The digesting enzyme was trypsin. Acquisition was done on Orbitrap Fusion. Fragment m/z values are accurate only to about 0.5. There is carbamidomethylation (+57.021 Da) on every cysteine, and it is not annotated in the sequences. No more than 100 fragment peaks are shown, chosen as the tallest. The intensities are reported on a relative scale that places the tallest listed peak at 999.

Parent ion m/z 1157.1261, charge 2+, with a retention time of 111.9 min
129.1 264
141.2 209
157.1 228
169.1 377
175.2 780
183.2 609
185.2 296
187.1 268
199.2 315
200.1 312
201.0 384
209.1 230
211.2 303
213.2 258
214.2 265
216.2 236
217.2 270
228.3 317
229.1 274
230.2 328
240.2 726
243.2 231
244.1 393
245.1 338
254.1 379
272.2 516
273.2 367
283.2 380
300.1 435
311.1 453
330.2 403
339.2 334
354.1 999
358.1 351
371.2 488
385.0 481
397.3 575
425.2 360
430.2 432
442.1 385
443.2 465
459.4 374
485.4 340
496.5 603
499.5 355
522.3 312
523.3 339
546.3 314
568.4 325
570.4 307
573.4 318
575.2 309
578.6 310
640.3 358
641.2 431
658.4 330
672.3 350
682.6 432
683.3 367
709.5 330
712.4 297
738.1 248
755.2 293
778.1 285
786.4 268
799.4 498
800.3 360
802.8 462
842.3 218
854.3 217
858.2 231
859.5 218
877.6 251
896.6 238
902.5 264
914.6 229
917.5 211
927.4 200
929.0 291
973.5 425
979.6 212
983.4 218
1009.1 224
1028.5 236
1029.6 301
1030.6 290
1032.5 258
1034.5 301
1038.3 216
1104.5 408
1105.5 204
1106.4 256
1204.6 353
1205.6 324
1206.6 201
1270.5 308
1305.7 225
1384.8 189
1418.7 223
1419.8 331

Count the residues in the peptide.
A total of 22 residues.

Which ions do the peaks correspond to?
175.2 -> y1, 573.4 -> y5, 672.3 -> y6, 1034.5 -> y9, 1204.6 -> y11, 1305.7 -> y12, 1418.7 -> y13, 169.1 -> b2, 240.2 -> b3, 354.1 -> b4, 425.2 -> b5, 157.1 -> y1-H2O, 877.6 -> b9-H2O, 141.2 -> a2, 1205.6 -> y11 iso1

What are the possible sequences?
APANAVEELLTGIYAQVLGVER (near certain)

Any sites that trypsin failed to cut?
It has none.

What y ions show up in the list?
y1, y5, y6, y9, y11, y12 and y13.

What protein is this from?
Non-ribosomal peptide synthetase (mps1, Q3L892), residues 2460 to 2481 (shared; other genes: 1).